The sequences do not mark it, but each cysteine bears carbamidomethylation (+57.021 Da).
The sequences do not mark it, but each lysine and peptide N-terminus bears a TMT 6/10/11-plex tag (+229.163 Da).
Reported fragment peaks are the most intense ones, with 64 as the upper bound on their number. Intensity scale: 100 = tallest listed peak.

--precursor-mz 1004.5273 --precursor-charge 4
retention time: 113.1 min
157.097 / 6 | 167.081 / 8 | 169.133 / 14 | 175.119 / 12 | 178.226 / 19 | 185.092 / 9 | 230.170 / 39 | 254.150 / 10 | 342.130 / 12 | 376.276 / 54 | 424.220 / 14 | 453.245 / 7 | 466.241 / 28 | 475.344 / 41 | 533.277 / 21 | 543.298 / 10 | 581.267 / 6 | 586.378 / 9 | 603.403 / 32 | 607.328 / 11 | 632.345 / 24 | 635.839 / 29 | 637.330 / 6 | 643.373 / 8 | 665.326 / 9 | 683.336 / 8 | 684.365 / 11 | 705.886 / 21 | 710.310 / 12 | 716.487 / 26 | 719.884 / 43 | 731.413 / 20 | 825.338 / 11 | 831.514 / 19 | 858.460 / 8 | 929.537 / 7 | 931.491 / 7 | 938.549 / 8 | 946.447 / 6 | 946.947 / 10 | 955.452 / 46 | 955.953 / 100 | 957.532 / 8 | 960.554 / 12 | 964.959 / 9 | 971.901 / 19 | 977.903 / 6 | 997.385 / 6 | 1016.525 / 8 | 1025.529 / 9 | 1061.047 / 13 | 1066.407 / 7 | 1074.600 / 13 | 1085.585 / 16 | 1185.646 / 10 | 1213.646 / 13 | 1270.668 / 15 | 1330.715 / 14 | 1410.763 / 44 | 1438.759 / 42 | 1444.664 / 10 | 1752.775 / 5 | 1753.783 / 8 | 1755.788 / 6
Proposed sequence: RQESQVQQGPAPPTQTSAPSPSPVGAQNEDLQVK (99%)
Precursor mass error: -0.3 ppm; Share of listed intensity explained: 57%; Protein match: mRNA export factor GLE1 (Gle1, Q8R322); Location: 349-382; Observed mass: 4014.080 Da
Annotation: 157.097 -> internal VG, 167.081 -> internal PS-H2O, 185.092 -> internal PS, 230.170 -> cleaved tag, 254.150 -> internal PVG, 376.276 -> y_1, 424.220 -> internal PPTQ, 453.245 -> internal PVGAQ, 475.344 -> y_2, 543.298 -> b_7^2, 586.378 -> y_3-NH3, 603.403 -> y_3, 607.328 -> b_8^2, 635.839 -> b_9^2, 643.373 -> b_3, 684.365 -> b_10^2, 716.487 -> y_4, 719.884 -> b_11^2, 831.514 -> y_5, 858.460 -> b_5, 929.537 -> a_6, 931.491 -> b_15^2, 957.532 -> b_6, 960.554 -> y_6, 1016.525 -> b_17-H2O^2, 1025.529 -> b_17^2, 1061.047 -> b_18^2, 1074.600 -> y_7, 1085.585 -> b_7, 1185.646 -> a_8, 1213.646 -> b_8, 1270.668 -> b_9, 1330.715 -> y_10, 1410.763 -> a_11, 1438.759 -> b_11

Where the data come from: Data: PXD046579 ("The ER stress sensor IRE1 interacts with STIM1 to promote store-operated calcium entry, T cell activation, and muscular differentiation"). The sample analysed here came from Mus musculus. Enzyme used for proteolysis: trypsin. For these measurements the instrument was Orbitrap Fusion Lumos and fragmentation was done by HCD.